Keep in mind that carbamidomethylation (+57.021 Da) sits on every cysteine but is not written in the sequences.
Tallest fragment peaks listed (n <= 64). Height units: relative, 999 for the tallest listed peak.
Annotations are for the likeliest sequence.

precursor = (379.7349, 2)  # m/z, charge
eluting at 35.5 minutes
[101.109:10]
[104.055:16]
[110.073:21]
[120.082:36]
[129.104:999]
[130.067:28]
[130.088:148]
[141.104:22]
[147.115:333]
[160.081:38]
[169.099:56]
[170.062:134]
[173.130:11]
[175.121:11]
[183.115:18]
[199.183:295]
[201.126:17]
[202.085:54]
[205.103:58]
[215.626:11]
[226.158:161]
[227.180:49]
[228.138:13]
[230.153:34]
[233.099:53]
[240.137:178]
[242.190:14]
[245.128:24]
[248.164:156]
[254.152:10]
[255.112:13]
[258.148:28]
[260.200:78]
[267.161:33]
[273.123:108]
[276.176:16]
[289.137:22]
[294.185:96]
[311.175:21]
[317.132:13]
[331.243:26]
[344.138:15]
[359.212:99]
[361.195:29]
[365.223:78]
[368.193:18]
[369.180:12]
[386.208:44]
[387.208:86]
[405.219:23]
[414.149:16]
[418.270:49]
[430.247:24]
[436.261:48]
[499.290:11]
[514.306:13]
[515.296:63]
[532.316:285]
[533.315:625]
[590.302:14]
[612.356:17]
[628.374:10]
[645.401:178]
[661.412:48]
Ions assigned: 147.115 (y1 +K); 294.185 (y2 +F); 365.223 (y3 +A); 436.261 (y4 +A); 533.315 (y5 +P); 267.161 (y5++); 661.412 (y6 +K); 226.158 (b2 +PK); 612.356 (b6); 129.104 (y1-H2O); 130.088 (y1-NH3); 276.176 (y2-H2O); 240.137 (int PAA); 387.208 (int PAAF); 101.109 (imm. K); 120.082 (imm. F)
Hits:
1. PKPAAFK	very high, 99%
Modifications: none | Elemental formula: C37H59N9O8 | Monoisotopic mass: 757.4487 Da | Mass error: +8.7 ppm | Explained intensity: 55% | Bonds covered: 6 of 6 | Protein match: 6-phosphogluconate dehydrogenase, decarboxylating (CKN69_12565, A0A2R8A235) | Cleavage: one end was not made by the enzyme

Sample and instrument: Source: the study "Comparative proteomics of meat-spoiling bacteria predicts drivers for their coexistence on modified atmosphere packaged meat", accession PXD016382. The sample: material: bacterial cells; medium: meat simulation medium; time: exponential growth phase. Proteins were subjected to digestion with trypsin. Data were collected with HCD fragmentation on Q Exactive HF-X.